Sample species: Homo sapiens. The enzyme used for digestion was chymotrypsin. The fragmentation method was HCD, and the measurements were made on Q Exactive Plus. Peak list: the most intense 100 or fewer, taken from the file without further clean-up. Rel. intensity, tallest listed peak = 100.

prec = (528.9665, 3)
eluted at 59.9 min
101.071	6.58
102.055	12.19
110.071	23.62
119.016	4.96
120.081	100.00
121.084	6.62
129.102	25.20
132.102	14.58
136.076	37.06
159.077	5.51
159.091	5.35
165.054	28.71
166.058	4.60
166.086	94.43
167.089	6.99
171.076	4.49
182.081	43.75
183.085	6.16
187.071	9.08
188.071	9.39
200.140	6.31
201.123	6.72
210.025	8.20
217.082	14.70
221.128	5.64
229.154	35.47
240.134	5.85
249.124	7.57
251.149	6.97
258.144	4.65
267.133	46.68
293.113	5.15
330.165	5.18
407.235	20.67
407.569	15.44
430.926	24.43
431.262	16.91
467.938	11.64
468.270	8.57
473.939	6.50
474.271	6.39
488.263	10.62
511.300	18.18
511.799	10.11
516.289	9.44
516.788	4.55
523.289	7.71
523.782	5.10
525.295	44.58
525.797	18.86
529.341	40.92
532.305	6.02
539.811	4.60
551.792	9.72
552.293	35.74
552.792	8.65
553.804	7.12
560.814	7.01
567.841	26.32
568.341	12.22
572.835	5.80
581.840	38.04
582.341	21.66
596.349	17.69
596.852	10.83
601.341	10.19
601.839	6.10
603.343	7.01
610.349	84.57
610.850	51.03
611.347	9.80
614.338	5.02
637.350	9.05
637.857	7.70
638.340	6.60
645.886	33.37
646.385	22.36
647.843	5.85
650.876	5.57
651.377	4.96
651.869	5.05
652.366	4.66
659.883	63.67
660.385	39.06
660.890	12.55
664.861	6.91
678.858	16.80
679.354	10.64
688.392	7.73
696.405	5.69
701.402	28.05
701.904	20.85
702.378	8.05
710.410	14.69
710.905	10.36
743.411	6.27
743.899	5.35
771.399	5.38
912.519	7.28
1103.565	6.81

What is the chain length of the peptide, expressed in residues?
15 residues.

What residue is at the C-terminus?
F (phenylalanine).

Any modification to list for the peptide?
The answer is no.

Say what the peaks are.
102.055 immonium E, 110.071 immonium H, 120.081 immonium F, 121.084 immonium F iso1, 129.102 a2, 159.077 internal GE-CO, 166.086 y1, 167.089 y1 iso1, 187.071 internal GE, 201.123 internal VT, 240.134 internal GVT-H2O, 249.124 y2-H2O, 251.149 internal HL, 258.144 internal GVT, 267.133 y2, 516.289 b10-H2O 2+, 516.788 b10-H2O 2+ iso1, 523.289 precursor-NH3 3+, 525.295 b10 2+, 525.797 b10 2+ iso1, 572.835 b11-H2O 2+, 581.840 b11 2+, 582.341 b11 2+ iso1, 601.341 b12-H2O 2+, 601.839 b12-H2O 2+ iso1, 610.349 b12 2+, 610.850 b12 2+ iso1, 611.347 b12 2+ iso2, 650.876 b13-H2O 2+, 651.377 b13-H2O 2+ iso1, 659.883 b13 2+, 660.385 b13 2+ iso1, 660.890 b13 2+ iso2, 701.402 b14-H2O 2+, 701.904 b14-H2O 2+ iso1, 710.410 b14 2+, 743.411 y14 2+, 912.519 b9

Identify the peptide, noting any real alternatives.
VGIRKTAGEHLGVTF (confidence 99%)

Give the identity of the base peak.
That's immonium F at m/z 120.081, in other words the immonium ion of phenylalanine.

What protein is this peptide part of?
MAGUK p55 subfamily member 2 (MPP2, Q14168), residues 165 to 179.

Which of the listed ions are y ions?
y1, y2 and y14.